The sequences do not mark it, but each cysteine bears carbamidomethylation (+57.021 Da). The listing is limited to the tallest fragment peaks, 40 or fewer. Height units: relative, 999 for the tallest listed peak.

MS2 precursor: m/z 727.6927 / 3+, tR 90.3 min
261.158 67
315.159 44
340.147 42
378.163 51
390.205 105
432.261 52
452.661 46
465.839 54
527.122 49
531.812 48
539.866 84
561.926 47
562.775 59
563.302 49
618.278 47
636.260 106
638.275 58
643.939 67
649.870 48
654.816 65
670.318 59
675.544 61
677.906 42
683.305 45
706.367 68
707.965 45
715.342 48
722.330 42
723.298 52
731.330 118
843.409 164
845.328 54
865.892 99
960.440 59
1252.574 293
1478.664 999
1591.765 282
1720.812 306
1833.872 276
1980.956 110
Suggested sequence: VTFLELPEFFDHGSMINGK
Estimated confidence: good, 90%
Theoretical neutral mass: 2180.0612 Da; Share of listed intensity explained: 64%
Peak annotations:
int FL 261.16
int FLE 390.21
y11-NH3++ 618.28
y7+ 706.37
y13-NH3++ 731.33
y8+ 843.41
y11+ 1252.57
y13+ 1478.66
y14+ 1591.77
y15+ 1720.81
y16+ 1833.87
y17+ 1980.96

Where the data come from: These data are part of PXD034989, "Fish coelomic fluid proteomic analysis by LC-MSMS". Peptides were produced with trypsin as the protease. Mass spectrometer: timsTOF Pro.